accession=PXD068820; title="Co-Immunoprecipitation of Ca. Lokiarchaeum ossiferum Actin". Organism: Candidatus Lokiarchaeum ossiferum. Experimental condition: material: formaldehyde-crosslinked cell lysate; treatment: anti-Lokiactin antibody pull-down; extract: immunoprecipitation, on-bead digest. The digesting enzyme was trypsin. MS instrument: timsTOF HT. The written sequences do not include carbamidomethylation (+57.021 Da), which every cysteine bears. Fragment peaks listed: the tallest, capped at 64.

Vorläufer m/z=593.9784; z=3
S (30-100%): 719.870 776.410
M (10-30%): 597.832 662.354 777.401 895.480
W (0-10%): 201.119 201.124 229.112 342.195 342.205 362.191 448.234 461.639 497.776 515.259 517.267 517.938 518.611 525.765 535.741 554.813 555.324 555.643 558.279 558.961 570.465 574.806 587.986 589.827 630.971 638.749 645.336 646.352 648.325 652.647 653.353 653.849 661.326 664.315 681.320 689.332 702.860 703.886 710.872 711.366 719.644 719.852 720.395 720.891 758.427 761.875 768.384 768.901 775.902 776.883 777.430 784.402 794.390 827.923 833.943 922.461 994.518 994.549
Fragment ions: 517.267 [y4]; 645.336 [y5]; 758.427 [y6]; 895.480 [y7]; 448.234 [y7++]; 994.549 [y8]; 497.776 [y8++]; 597.832 [y10++]; 662.354 [y11++]; 719.870 [y12++]; 776.410 [y13++]; 342.205 [b3]; 653.353 [y11-H2O++]; 653.849 [y11-NH3++]; 710.872 [y12-H2O++]; 711.366 [y12-NH3++]; 768.384 [b7-H2O]; 201.124 [a2]; 587.986 [precursor-H2O+++]
Hits:
  DLLDESLVHLQNQQK | 99%
Chemical formula: C76H126N22O27 | Calculated monoisotopic mass: 1778.9163 Da | Order not shown by the fragments: D1-L2, S6-L7, N12-K15